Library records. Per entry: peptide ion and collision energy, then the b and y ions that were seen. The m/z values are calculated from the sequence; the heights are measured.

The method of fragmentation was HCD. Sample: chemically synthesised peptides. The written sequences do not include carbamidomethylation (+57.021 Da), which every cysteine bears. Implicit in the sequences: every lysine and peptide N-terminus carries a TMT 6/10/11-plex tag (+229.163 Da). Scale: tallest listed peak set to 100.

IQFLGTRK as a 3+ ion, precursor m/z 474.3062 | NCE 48
m/z: 266.692 Int.: 1 [y2 2+], m/z: 343.254 Int.: 58 [b1], m/z: 345.727 Int.: 3 [y4 2+], m/z: 376.276 Int.: 50 [y1], m/z: 402.269 Int.: 2 [y5 2+], m/z: 471.313 Int.: 100 [b2], m/z: 475.803 Int.: 3 [y6 2+], m/z: 539.832 Int.: 6 [y7 2+], m/z: 618.381 Int.: 26 [b3], m/z: 690.446 Int.: 3 [y4],
m/z: 731.465 Int.: 5 [b4], m/z: 788.487 Int.: 4 [b5], m/z: 803.530 Int.: 3 [y5], m/z: 950.598 Int.: 2 [y6], m/z: 1078.657 Int.: 2 [y7]

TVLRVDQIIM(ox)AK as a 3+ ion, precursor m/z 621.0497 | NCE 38
m/z: 331.218 Int.: 4 [b1], m/z: 350.239 Int.: 8 [b4 2+], m/z: 354.220 Int.: 1 [y4 2+], m/z: 376.276 Int.: 21 [y1], m/z: 399.774 Int.: 2 [b5 2+], m/z: 430.286 Int.: 7 [b2], m/z: 447.313 Int.: 20 [y2], m/z: 457.287 Int.: 100 [b6 2+], m/z: 521.316 Int.: 17 [b7 2+], m/z: 543.370 Int.: 5 [b3],
m/z: 577.858 Int.: 13 [b8 2+], m/z: 634.400 Int.: 12 [b9 2+], m/z: 707.432 Int.: 5 [y4], m/z: 707.918 Int.: 2 [b10 2+], m/z: 716.431 Int.: 2 [y10 2+], m/z: 820.516 Int.: 31 [y5], m/z: 913.567 Int.: 3 [b6], m/z: 948.575 Int.: 3 [y6], m/z: 1041.625 Int.: 2 [b7], m/z: 1154.709 Int.: 1 [b8],
m/z: 1267.794 Int.: 2 [b9], m/z: 1485.866 Int.: 1 [b11]

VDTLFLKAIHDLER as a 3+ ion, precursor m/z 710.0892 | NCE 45
m/z: 175.119 Int.: 100 [y1], m/z: 304.162 Int.: 7 [y2], m/z: 329.239 Int.: 26 [b1], m/z: 417.246 Int.: 83 [y3], m/z: 444.266 Int.: 75 [b2], m/z: 532.273 Int.: 16 [y4], m/z: 545.313 Int.: 50 [b3], m/z: 605.859 Int.: 4 [y8 2+], m/z: 638.407 Int.: 40 [b7 2+], m/z: 658.397 Int.: 51 [b4],
m/z: 669.331 Int.: 17 [y5], m/z: 673.926 Int.: 32 [b8 2+], m/z: 730.468 Int.: 9 [b9 2+], m/z: 782.416 Int.: 11 [y6], m/z: 805.466 Int.: 47 [b5], m/z: 843.001 Int.: 5 [y12 2+], m/z: 853.453 Int.: 24 [y7], m/z: 856.511 Int.: 5 [b11 2+], m/z: 900.514 Int.: 4 [y13 2+], m/z: 918.550 Int.: 24 [b6],
m/z: 1210.711 Int.: 3 [y8], m/z: 1323.795 Int.: 5 [y9], m/z: 1470.863 Int.: 4 [y10]

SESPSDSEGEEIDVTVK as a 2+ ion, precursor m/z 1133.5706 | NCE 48
m/z: 317.202 Int.: 72 [b1], m/z: 376.276 Int.: 72 [y1], m/z: 446.245 Int.: 100 [b2], m/z: 475.344 Int.: 24 [y2], m/z: 533.277 Int.: 48 [b3], m/z: 576.392 Int.: 19 [y3], m/z: 675.460 Int.: 10 [y4], m/z: 717.362 Int.: 8 [b5], m/z: 790.487 Int.: 4 [y5], m/z: 832.389 Int.: 44 [b6],
m/z: 919.421 Int.: 7 [b7], m/z: 1048.463 Int.: 6 [b8], m/z: 1105.485 Int.: 4 [b9], m/z: 1234.527 Int.: 4 [b10], m/z: 1363.570 Int.: 4 [b11]

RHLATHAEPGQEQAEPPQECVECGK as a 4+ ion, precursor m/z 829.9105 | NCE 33
m/z: 297.168 Int.: 6 [y3 2+], m/z: 376.276 Int.: 5 [y1], m/z: 411.223 Int.: 2 [y5 2+], m/z: 433.297 Int.: 29 [y2], m/z: 508.801 Int.: 3 [b7 2+], m/z: 519.609 Int.: 3 [b12 3+], m/z: 562.295 Int.: 10 [b13 3+], m/z: 573.323 Int.: 22 [b8 2+], m/z: 585.974 Int.: 5 [b14 3+], m/z: 593.328 Int.: 33 [y3],
m/z: 628.989 Int.: 5 [b15 3+], m/z: 650.360 Int.: 3 [b10 2+], m/z: 668.315 Int.: 4 [y9 2+], m/z: 714.389 Int.: 5 [b11 2+], m/z: 716.842 Int.: 78 [y10 2+], m/z: 722.370 Int.: 44 [y4], m/z: 778.910 Int.: 9 [b12 2+], m/z: 821.439 Int.: 12 [y5], m/z: 842.939 Int.: 15 [b13 2+], m/z: 878.458 Int.: 19 [b14 2+],
m/z: 942.979 Int.: 100 [b15 2+], m/z: 981.469 Int.: 8 [y6], m/z: 991.506 Int.: 4 [b16 2+], m/z: 1104.061 Int.: 3 [b18 2+], m/z: 1110.512 Int.: 4 [y7], m/z: 1145.638 Int.: 7 [b8], m/z: 1168.583 Int.: 4 [b19 2+], m/z: 1335.623 Int.: 3 [y9], m/z: 1432.676 Int.: 4 [y10]

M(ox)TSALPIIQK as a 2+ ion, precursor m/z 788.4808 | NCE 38
m/z: 376.276 Int.: 41 [y1], m/z: 377.206 Int.: 12 [b1], m/z: 478.253 Int.: 4 [b2], m/z: 504.334 Int.: 47 [y2], m/z: 565.285 Int.: 6 [b3], m/z: 617.418 Int.: 39 [y3], m/z: 636.322 Int.: 20 [b4], m/z: 730.502 Int.: 5 [y4], m/z: 749.406 Int.: 23 [b5], m/z: 827.555 Int.: 100 [y5],
m/z: 846.459 Int.: 1 [b6], m/z: 940.639 Int.: 13 [y6], m/z: 959.543 Int.: 3 [b7], m/z: 1011.676 Int.: 8 [y7], m/z: 1072.627 Int.: 2 [b8], m/z: 1098.708 Int.: 22 [y8], m/z: 1199.756 Int.: 9 [y9]

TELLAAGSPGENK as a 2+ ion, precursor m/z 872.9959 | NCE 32
m/z: 331.218 Int.: 19 [b1], m/z: 376.276 Int.: 22 [y1], m/z: 460.260 Int.: 62 [b2], m/z: 490.319 Int.: 34 [y2], m/z: 573.345 Int.: 74 [b3], m/z: 619.361 Int.: 5 [y3], m/z: 676.383 Int.: 6 [y4], m/z: 686.429 Int.: 81 [b4], m/z: 757.466 Int.: 70 [b5], m/z: 773.435 Int.: 100 [y5],
m/z: 828.503 Int.: 48 [b6], m/z: 860.468 Int.: 23 [y6], m/z: 885.524 Int.: 25 [b7], m/z: 917.489 Int.: 64 [y7], m/z: 972.556 Int.: 42 [b8], m/z: 988.526 Int.: 51 [y8], m/z: 1059.563 Int.: 54 [y9], m/z: 1126.631 Int.: 2 [b10], m/z: 1172.647 Int.: 26 [y10], m/z: 1255.673 Int.: 7 [b11],
m/z: 1285.731 Int.: 14 [y11], m/z: 1369.716 Int.: 4 [b12], m/z: 1414.774 Int.: 8 [y12]

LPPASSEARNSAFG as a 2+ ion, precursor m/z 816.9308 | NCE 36
m/z: 223.108 Int.: 5 [y2], m/z: 343.254 Int.: 89 [b1], m/z: 440.307 Int.: 5 [b2], m/z: 569.825 Int.: 2 [b9 2+], m/z: 597.281 Int.: 8 [y12 2+], m/z: 608.397 Int.: 2 [b4], m/z: 626.846 Int.: 1 [b10 2+], m/z: 645.807 Int.: 47 [y13 2+], m/z: 670.362 Int.: 2 [b11 2+], m/z: 695.429 Int.: 3 [b5],
m/z: 722.358 Int.: 20 [y7], m/z: 782.461 Int.: 2 [b6], m/z: 851.401 Int.: 3 [y8], m/z: 911.504 Int.: 5 [b7], m/z: 938.433 Int.: 4 [y9], m/z: 982.541 Int.: 2 [b8], m/z: 1025.465 Int.: 10 [y10], m/z: 1096.502 Int.: 11 [y11], m/z: 1193.555 Int.: 24 [y12], m/z: 1290.607 Int.: 100 [y13]

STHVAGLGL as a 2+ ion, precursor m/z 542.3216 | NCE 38
m/z: 132.102 Int.: 4 [y1], m/z: 189.123 Int.: 12 [y2], m/z: 302.207 Int.: 3 [y3], m/z: 317.202 Int.: 2 [b1], m/z: 327.692 Int.: 40 [b4 2+], m/z: 363.211 Int.: 29 [b5 2+], m/z: 391.722 Int.: 73 [b6 2+], m/z: 418.250 Int.: 15 [b2], m/z: 448.264 Int.: 3 [b7 2+], m/z: 476.774 Int.: 6 [b8 2+],
m/z: 555.309 Int.: 100 [b3], m/z: 654.377 Int.: 14 [b4], m/z: 725.414 Int.: 6 [b5], m/z: 782.436 Int.: 11 [b6]